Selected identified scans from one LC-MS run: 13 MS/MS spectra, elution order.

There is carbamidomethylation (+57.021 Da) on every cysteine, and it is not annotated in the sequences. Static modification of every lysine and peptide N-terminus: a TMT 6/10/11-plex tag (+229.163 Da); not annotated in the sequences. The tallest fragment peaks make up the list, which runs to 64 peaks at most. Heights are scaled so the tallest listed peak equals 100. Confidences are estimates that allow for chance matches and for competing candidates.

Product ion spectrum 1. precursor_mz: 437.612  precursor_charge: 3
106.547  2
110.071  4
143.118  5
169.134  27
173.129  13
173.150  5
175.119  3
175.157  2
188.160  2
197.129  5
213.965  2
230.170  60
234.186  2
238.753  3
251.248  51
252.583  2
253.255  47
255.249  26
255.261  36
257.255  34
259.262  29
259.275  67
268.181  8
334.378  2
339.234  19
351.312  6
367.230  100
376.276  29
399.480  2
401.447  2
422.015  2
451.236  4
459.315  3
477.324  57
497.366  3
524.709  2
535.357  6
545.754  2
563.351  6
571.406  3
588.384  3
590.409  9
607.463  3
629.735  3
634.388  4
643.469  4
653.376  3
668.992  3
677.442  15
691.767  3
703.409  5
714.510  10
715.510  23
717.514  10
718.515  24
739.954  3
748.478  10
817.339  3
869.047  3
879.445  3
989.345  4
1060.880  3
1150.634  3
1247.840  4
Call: HPVASITK
Conf.: very strong, 99%
Peak labels: 367.230: b1, 230.170: tag ion, 477.324: y2, 376.276: y1, 339.234: a1, 677.442: y4, 748.478: y5, 590.409: y3, 535.357: a3, 563.351: b3, 703.409: b5-H2O, 110.071: imm. H, 634.388: b4, 459.315: y2-H2O

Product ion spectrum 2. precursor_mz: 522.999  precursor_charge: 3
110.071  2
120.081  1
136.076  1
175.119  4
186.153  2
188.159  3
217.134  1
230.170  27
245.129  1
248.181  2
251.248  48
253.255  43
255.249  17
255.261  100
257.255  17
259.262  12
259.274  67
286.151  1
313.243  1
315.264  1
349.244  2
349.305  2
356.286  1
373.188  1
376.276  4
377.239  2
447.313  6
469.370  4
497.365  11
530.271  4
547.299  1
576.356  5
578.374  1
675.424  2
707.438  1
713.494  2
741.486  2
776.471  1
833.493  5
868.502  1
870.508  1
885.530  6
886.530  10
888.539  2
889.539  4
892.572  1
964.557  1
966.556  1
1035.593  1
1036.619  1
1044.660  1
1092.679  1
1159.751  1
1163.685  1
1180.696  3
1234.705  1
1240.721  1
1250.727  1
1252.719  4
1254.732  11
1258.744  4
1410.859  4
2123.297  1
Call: FKGTVEAK
Conf.: strong, 90%
Peak labels: 230.170: tag ion, 447.313: y2, 576.356: y3, 833.493: y6, 376.276: y1, 377.239: b1, 349.244: a1, 675.424: y4, 120.081: imm. F, 776.471: y5, 892.572: b4

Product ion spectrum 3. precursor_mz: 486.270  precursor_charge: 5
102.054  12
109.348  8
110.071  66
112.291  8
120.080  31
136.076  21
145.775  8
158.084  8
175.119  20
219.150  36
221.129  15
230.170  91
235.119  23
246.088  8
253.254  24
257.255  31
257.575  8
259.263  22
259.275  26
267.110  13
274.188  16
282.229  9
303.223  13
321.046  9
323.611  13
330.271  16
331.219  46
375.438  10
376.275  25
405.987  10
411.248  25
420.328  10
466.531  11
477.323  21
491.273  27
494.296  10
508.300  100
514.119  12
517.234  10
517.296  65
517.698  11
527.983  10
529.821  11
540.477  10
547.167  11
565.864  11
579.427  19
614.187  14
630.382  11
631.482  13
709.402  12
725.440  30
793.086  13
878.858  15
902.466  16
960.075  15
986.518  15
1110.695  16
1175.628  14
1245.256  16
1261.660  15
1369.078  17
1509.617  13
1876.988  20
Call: TWISTEHKYDTVPHVR
Conf.: very strong, 99%
Peak labels: 508.300: y4, 230.170: tag ion, 110.071: imm. H, 517.296: b2, 331.219: b1, 491.273: y4-NH3, 411.248: y3, 136.076: imm. Y, 175.119: y1, 902.466: b11-NH3++, 274.188: y2, 303.223: a1, 102.054: imm. E, 630.382: b3

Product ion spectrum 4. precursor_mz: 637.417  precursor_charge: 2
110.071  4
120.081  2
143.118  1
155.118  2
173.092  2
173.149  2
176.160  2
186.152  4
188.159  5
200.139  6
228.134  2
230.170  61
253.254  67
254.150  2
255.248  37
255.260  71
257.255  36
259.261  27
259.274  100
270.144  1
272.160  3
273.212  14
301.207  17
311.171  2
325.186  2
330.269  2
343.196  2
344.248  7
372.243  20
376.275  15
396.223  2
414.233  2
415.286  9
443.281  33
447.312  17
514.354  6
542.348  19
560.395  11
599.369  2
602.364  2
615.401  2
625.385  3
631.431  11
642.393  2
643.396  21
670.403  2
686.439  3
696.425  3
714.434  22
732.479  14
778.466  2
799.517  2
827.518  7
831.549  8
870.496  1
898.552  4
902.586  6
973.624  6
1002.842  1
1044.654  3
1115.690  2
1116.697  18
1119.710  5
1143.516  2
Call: AAAVTALAK
Conf.: very strong, 99%
Peak labels: 230.170: tag ion, 443.281: b3, 714.434: b6, 643.396: b5, 372.243: b2, 542.348: b4, 301.207: b1, 447.312: y2, 376.275: y1, 732.479: y5, 273.212: a1, 560.395: y3, 631.431: y4, 415.286: a3, 831.549: y6, 827.518: b7, 344.248: a2, 902.586: y7, 973.624: y8, 514.354: a4, 898.552: b8, 696.425: b6-H2O, 272.160: internal AVT, 625.385: b5-H2O, 686.439: a6, 799.517: a7, 343.196: internal AAVT, 254.150: internal AVT-H2O, 615.401: a5

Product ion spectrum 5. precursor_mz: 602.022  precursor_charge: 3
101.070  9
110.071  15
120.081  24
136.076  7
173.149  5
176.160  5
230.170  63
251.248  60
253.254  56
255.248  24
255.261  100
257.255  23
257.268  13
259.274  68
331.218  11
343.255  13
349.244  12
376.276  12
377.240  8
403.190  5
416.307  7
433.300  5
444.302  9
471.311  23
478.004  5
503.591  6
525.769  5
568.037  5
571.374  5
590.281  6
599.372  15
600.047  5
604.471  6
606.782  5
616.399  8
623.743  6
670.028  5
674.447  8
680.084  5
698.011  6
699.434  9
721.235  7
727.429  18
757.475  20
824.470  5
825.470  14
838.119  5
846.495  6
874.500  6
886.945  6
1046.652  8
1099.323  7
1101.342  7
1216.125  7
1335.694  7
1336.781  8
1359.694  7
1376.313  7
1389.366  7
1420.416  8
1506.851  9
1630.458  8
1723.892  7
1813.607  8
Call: LQQQFQQAQVK
Conf.: strong, 90%
Peak labels: 230.170: tag ion, 120.081: imm. F, 471.311: b2, 727.429: b4, 599.372: b3, 343.255: b1, 376.276: y1, 101.070: imm. Q, 699.434: a4, 674.447: y4, 874.500: b5, 571.374: a3

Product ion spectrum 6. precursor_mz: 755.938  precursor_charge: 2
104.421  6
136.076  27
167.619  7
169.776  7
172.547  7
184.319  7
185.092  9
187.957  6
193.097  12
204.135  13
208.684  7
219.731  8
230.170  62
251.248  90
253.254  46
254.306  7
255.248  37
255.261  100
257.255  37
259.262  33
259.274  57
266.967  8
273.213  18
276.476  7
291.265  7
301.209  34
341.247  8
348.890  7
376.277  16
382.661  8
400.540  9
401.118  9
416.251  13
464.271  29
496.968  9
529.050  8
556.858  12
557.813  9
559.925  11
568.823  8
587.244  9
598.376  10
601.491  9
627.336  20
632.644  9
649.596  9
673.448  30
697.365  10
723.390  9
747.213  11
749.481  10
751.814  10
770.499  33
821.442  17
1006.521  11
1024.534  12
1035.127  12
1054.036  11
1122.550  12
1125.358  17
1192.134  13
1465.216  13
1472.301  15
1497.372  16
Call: AYYNPPSLK
Conf.: very strong, 98%
Peak labels: 230.170: tag ion, 301.209: b1, 770.499: y5, 673.448: y4, 464.271: b2, 136.076: imm. Y, 627.336: b3, 273.213: a1, 376.277: y1

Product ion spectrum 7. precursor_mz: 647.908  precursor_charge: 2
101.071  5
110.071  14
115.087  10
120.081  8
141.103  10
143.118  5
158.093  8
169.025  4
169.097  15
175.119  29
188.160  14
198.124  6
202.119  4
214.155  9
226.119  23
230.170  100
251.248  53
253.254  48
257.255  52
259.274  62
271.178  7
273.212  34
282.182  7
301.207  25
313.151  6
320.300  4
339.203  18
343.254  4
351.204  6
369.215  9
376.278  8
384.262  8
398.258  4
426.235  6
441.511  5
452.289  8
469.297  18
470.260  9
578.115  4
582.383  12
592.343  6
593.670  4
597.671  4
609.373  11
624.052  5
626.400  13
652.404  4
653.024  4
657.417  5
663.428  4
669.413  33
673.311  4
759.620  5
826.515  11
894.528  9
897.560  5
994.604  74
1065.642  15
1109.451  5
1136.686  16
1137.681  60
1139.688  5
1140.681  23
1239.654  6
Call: APALSPQLLR
Conf.: very strong, 99%
Peak labels: 230.170: tag ion, 994.604: y9, 273.212: a1, 669.413: b5, 175.119: y1, 301.207: b1, 339.203: internal PQL, 469.297: b3, 626.400: y5, 582.383: b4, 826.515: y7, 609.373: y5-NH3, 369.215: internal PALS, 894.528: b7, 452.289: internal PQLL, 158.093: y1-NH3, 384.262: y3-NH3, 282.182: internal PAL, 271.178: y2-NH3, 313.151: internal SPQ, 426.235: internal LSPQ, 101.071: imm. Q, 897.560: y8, 398.258: b2

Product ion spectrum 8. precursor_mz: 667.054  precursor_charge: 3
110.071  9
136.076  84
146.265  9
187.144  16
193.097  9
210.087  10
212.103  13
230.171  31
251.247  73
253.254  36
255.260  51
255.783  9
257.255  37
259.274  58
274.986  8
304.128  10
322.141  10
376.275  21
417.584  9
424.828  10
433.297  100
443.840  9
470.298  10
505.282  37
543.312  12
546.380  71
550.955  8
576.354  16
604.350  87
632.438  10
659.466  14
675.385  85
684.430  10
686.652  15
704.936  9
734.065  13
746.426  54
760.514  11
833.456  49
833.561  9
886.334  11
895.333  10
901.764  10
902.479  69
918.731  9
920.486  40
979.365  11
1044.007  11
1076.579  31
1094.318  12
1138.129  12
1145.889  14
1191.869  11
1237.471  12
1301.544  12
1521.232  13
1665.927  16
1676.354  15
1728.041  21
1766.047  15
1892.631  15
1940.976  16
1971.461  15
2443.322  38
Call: TSSVAASSVGYTLIGK
Conf.: very strong, 99%
Peak labels: 433.297: y2, 604.350: b4, 675.385: b5, 136.076: imm. Y, 546.380: y3, 902.479: b8-H2O, 746.426: b6, 833.456: b7, 920.486: b8, 505.282: b3, 230.171: tag ion, 1076.579: b10, 376.275: y1, 576.354: a4, 659.466: y4, 760.514: y5, 304.128: internal GYT-H2O, 322.141: internal GYT

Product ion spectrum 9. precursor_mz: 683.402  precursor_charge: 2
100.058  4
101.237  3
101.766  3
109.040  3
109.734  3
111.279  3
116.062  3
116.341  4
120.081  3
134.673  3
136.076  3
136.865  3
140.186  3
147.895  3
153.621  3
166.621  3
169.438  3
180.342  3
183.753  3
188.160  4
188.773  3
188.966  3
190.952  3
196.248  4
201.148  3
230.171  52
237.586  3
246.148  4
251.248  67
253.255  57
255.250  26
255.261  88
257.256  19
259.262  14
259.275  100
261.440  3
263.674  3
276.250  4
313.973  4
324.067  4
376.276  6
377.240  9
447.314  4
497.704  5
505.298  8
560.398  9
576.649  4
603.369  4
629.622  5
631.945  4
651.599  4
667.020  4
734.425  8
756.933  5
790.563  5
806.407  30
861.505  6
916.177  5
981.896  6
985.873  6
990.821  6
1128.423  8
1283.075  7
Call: FQWDLAK
Conf.: strong, 90%
Peak labels: 230.171: tag ion, 806.407: b4, 560.398: y3, 377.240: b1, 505.298: b2, 861.505: y5, 376.276: y1, 447.314: y2, 120.081: imm. F

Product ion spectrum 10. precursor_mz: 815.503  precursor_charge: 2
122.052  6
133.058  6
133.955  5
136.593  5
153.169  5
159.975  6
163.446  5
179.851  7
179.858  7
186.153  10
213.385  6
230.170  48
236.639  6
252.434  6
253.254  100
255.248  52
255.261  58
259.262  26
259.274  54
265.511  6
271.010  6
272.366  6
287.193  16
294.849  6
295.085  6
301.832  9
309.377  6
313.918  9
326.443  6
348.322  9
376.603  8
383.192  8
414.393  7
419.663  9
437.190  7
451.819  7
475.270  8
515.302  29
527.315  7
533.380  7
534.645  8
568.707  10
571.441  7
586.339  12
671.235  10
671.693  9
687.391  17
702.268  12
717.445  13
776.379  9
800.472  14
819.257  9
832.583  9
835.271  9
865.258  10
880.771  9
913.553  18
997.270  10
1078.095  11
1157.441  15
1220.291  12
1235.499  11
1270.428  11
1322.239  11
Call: GLDATILLNNK
Conf.: strong, 90%
Peak labels: 230.170: tag ion, 515.302: b3, 913.553: b7, 687.391: b5, 287.193: b1, 800.472: b6, 717.445: y4, 586.339: b4

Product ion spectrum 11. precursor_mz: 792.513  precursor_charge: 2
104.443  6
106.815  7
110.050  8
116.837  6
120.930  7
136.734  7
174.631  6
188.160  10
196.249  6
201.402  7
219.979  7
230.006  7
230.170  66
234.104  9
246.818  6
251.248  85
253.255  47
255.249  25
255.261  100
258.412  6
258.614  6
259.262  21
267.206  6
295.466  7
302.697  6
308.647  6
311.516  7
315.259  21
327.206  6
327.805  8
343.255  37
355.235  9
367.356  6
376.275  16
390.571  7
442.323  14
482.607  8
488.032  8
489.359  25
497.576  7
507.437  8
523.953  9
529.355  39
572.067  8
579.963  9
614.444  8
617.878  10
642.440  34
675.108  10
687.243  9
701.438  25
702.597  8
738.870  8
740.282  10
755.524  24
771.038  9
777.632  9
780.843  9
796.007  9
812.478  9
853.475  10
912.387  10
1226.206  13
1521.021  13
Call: LVSLIQPDIK
Conf.: very strong, 99%
Peak labels: 230.170: tag ion, 529.355: b3, 343.255: b1, 642.440: b4, 701.438: y4, 489.359: y2, 755.524: b5, 315.259: a1, 376.275: y1, 442.323: b2, 355.235: internal LIQ, 812.478: y5-NH3, 614.444: a4

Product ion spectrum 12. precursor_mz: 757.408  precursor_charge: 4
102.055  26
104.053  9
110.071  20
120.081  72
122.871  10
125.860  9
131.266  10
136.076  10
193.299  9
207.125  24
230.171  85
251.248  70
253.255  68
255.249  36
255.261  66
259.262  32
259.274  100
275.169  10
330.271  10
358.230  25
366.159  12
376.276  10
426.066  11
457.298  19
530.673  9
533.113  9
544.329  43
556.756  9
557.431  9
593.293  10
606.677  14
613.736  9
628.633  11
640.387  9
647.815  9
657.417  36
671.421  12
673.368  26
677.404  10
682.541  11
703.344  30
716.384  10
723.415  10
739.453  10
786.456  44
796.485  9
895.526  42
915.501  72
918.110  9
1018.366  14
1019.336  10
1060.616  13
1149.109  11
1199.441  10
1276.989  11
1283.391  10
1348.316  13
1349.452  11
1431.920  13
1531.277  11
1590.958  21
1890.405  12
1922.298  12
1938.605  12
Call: QVSLEEFESMPHMKPQFFK
Conf.: strong, 90%
Peak labels: 230.171: tag ion, 915.501: b6, 120.081: imm. F, 786.456: b5, 544.329: b3, 895.526: y5, 657.417: b4, 102.055: imm. E, 358.230: b1, 110.071: imm. H, 457.298: b2, 366.159: internal MPH, 376.276: y1, 723.415: internal PHMK, 104.053: imm. M, 640.387: b4-NH3

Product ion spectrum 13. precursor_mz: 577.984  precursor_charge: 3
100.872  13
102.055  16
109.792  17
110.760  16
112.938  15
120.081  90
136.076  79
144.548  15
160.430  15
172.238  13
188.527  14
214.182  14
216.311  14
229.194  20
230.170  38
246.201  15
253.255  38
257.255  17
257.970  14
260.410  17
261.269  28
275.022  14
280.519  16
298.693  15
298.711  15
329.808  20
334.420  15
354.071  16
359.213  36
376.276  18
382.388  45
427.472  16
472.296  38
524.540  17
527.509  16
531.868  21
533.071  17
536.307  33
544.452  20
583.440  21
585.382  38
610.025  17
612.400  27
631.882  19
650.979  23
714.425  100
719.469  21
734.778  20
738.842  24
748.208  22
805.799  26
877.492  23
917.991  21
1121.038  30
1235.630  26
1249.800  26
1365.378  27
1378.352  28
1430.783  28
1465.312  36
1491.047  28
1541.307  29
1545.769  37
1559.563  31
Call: ELLEYFATCK
Conf.: very strong, 99%
Peak labels: 714.425: b4, 120.081: imm. F, 136.076: imm. Y, 585.382: b3, 472.296: b2, 230.170: tag ion, 359.213: b1, 536.307: y2, 877.492: b5, 376.276: y1, 102.055: imm. E

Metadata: The sample under study is from Mytilus galloprovincialis. The digesting enzyme was trypsin. MS instrument: LTQ Orbitrap Elite.